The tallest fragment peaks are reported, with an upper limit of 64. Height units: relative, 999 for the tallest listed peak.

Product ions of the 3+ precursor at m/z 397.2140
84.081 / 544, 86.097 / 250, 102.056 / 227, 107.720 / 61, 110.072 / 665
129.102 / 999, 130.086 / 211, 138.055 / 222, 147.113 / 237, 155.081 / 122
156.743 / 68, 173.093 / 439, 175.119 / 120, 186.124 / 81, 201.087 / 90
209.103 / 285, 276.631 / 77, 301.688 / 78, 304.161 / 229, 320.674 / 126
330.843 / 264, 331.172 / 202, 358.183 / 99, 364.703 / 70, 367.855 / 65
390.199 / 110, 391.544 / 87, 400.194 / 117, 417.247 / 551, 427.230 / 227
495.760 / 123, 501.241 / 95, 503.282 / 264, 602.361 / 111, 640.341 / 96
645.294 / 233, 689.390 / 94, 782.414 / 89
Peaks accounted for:
| m/z | ion |
|---|---|
| 175.119 | y1 +R |
| 304.161 | y2 +E |
| 417.247 | y3 +L |
| 602.361 | y5 +GK |
| 301.688 | y5++ |
| 689.390 | y6 +S |
| 400.194 | b3 +RNE |
| 501.241 | b4 +T |
| 645.294 | b6 +SG |
| 84.081 | immonium K-NH3 |
| 86.097 | immonium L/I |
| 102.056 | immonium E |
Top hit: RNETSGKLER
Chance of being right: 99%
Calculated mass: 1188.6211 Da
Intensity explained: 33%
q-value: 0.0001
Protein: Trehalose-6-phosphate synthase (100120006, A0A7M7IZH9)
Neutral mass: 1188.620 Da
Residues whose order the peaks leave open: R1-E3

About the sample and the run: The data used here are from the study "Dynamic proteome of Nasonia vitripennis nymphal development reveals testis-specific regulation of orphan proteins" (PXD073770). This sample is of Nasonia vitripennis origin. The sample was digested using trypsin. Tandem mass spectra were obtained on Q Exactive HF.